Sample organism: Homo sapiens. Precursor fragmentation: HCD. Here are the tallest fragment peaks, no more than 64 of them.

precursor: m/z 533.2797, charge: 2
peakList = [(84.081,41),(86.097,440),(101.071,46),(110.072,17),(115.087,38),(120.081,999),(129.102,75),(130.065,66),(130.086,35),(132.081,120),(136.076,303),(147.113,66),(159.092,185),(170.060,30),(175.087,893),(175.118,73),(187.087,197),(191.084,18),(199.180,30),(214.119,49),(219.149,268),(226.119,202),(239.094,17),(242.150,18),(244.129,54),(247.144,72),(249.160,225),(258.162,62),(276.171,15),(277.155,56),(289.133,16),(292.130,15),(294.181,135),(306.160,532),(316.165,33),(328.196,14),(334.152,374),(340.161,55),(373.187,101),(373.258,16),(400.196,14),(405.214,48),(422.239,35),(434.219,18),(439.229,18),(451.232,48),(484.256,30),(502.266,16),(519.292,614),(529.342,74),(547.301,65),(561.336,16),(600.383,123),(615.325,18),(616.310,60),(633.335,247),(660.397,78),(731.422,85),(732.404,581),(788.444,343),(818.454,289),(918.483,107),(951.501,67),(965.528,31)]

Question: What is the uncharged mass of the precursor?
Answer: It comes to 1064.545 Da, via (m/z − 1.00728) × 2.

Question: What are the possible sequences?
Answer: FWVNPQFK
Reliability: 0.99

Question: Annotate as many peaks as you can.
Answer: Imm-K-NH3 84.081, Imm-Q 101.071, Imm-F 120.081, y1-H2O 129.102, y1-NH3 130.086, y1 147.113, Imm-W 159.092, internal VN 214.119, internal PQ 226.119, y2-H2O 276.171, y2-NH3 277.155, y2 294.181, a2 306.160, b2 334.152, internal NPQ 340.161, internal PQF 373.187, internal WVN 400.196, y3-NH3 405.214, y3 422.239, internal VNPQ 439.229, y7-NH3++ 451.232, y4-NH3 502.266, y4 519.292, y5-NH3 616.310, y5 633.335, y6 732.404, y7 918.483

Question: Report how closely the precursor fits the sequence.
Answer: Calculated m/z: 533.2795; error: +0.5 ppm.

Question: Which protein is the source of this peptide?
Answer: Calpain-1 catalytic subunit (CAPN1, P07384), residues 391 to 398.

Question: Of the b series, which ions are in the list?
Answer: b2.

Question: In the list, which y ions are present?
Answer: y1, y2, y3, y4, y5, y6 and y7.